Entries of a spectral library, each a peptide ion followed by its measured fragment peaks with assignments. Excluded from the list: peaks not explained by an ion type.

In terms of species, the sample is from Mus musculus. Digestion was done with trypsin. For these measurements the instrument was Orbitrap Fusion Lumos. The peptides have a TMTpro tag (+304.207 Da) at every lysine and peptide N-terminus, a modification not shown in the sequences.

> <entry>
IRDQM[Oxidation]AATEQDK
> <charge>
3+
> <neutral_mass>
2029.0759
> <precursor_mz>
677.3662
|| Peak m/z || RelativeIntensity || Annotation ||
|| 305.21 || 37 || whole tag ||
|| 345.22 || 40 || b3^2 ||
|| 400.73 || 17 || b4-NH3^2 ||
|| 418.30 || 23 || b1 ||
|| 451.32 || 100 || y1 ||
|| 566.35 || 62 || y2 ||
|| 689.43 || 24 || b3 ||
|| 694.41 || 36 || y3 ||
|| 800.46 || 23 || b4-NH3 ||
|| 823.45 || 33 || y4 ||
|| 924.49 || 23 || y5 ||
|| 1042.60 || 25 || b7-CH4SO ||
|| 1515.76 || 33 || b11-CH4SO ||
Certainty: very high

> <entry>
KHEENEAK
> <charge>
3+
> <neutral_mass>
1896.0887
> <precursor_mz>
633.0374
|| Peak m/z || RelativeIntensity || Annotation ||
|| 110.07 || 21 || immonium H ||
|| 305.21 || 92 || whole tag ||
|| 369.26 || 29 || b1^2 ||
|| 451.32 || 100 || y1 ||
|| 522.36 || 58 || y2 ||
|| 651.40 || 29 || y3 ||
|| 737.52 || 29 || b1 ||
|| 765.44 || 40 || y4 ||
|| 874.58 || 47 || b2 ||
|| 894.49 || 51 || y5 ||
|| 1003.62 || 29 || b3 ||
|| 1023.53 || 38 || y6 ||
|| 1132.66 || 28 || b4 ||
|| 1160.59 || 63 || y7 ||
|| 1375.75 || 34 || b6 ||
|| 1446.79 || 20 || b7 ||
Certainty: very high

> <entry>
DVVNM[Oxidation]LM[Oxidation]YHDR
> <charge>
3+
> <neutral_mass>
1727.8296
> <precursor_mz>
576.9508
|| Peak m/z || RelativeIntensity || Annotation ||
|| 110.07 || 4 || immonium H ||
|| 175.12 || 28 || y1 ||
|| 214.11 || 4 || y3^2 ||
|| 214.12 || 4 || internal-VN ||
|| 262.08 || 7 || internal-NM[Oxidation] ||
|| 290.15 || 14 || y2 ||
|| 295.64 || 4 || y4^2 ||
|| 305.21 || 5 || whole tag ||
|| 420.24 || 44 || b1 ||
|| 427.20 || 23 || y3 ||
|| 491.31 || 10 || a2 ||
|| 519.31 || 100 || b2 ||
|| 573.24 || 3 || y4-NH3 ||
|| 590.27 || 48 || y4 ||
|| 590.38 || 6 || a3 ||
|| 618.38 || 72 || b3 ||
|| 673.30 || 54 || y5-CH4SO ||
|| 732.42 || 65 || b4 ||
|| 737.30 || 32 || y5 ||
|| 786.39 || 30 || y6-CH4SO ||
|| 815.46 || 17 || b5-CH4SO ||
|| 850.38 || 19 || y6 ||
|| 879.45 || 40 || b5 ||
|| 933.42 || 14 || y7-CH4SO ||
|| 997.42 || 4 || y7 ||
|| 1047.46 || 17 || y8-CH4SO ||
|| 1111.46 || 5 || y8 ||
Certainty: very high